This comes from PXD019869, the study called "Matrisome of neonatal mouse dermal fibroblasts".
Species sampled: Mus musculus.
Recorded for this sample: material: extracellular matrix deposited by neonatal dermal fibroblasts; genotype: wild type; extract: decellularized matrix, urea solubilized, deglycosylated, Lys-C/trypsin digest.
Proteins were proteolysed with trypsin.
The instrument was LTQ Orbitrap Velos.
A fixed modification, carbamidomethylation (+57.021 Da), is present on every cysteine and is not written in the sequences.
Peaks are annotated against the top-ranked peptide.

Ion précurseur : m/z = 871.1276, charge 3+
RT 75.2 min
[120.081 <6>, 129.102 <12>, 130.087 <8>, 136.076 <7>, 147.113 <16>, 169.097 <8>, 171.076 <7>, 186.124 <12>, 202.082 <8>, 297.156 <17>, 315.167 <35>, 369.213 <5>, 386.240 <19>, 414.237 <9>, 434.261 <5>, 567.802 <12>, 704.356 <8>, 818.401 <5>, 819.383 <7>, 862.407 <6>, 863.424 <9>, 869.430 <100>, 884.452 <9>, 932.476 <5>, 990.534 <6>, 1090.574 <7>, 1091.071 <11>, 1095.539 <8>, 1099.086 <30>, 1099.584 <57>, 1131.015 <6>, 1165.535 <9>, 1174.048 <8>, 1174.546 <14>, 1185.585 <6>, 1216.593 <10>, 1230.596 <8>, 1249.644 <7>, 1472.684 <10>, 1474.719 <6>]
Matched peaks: y1 147.113, y6 704.356, y7 819.383, y8 932.476, y9 1095.539, y12 1474.719, y19(2+) 1099.584, y22(2+) 1249.644, b3 315.167, b4 414.237, y1-H2O 129.102, y1-NH3 130.087, y19-H2O(2+) 1090.574, y19-NH3(2+) 1091.071, b3-H2O 297.156, a4 386.240, internal PAIS 369.213, Imm-Y 136.076
Best candidate: ISNVPAISNKLEHLYLN(deam)NNSIEK
Reliability: 80%
Observed mass: 2610.361 Da